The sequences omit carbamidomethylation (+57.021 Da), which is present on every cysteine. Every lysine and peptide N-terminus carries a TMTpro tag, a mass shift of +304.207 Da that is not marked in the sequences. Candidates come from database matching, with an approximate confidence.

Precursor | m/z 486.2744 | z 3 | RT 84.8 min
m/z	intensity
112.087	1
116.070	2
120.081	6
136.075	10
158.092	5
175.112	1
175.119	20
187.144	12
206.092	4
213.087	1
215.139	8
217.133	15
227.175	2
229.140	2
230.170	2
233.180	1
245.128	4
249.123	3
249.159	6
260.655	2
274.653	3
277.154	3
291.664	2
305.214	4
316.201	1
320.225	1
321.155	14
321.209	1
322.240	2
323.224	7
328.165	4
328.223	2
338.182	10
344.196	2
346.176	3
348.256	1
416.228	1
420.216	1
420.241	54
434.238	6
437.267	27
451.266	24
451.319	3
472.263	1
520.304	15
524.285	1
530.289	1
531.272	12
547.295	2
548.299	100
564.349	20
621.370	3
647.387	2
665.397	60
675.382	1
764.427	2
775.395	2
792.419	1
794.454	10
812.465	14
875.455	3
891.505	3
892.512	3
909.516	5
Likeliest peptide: DQPFTILYR (confident)
Modified residues: only the fixed ones
Formula: C62[13C]7H106N14[15N]2O18
Calculated monoisotopic mass: 1455.8047 Da
Precursor error: -2.3 ppm
Intensity explained: 86%
Cleavages seen: 8 of 8
Source protein: Fibulin-5 (FBLN5, Q9UBX5)
Protein positions: 343-351
Taxon: Homo sapiens
Precursor neutral mass: 1455.801 Da
Interpreted peaks: 175.119: y1 +R, 338.182: y2 +Y, 451.266: y3 +L, 564.349: y4 +I, 665.397: y5 +T, 812.465: y6 +F, 909.516: y7 +P, 420.241: b1 +D, 548.299: b2 +Q, 792.419: b4 +PF, 158.092: y1-NH3, 321.155: y2-NH3, 434.238: y3-NH3, 647.387: y5-H2O, 794.454: y6-H2O, 891.505: y7-H2O, 530.289: b2-H2O, 531.272: b2-NH3, 775.395: b4-NH3, 875.455: b5-H2O, 520.304: a2, 764.427: a4, 187.144: TI-CO internal, 215.139: TI internal, 217.133: PF-CO internal, 227.175: IL internal, 245.128: PF internal, 249.123: FT internal, 249.159: LY-CO internal, 277.154: LY internal, 328.165: PFT-H2O internal, 328.223: TIL internal, 346.176: PFT internal, 112.087: R-NH3 immonium, 120.081: F immonium, 136.075: Y immonium, 305.214: intact tag, 892.512: y7-H2O M+1

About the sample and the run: The biological material was derived from Homo sapiens. Enzymatic digestion was performed using trypsin. Which instrument and fragmentation? Orbitrap Exploris 480 and HCD.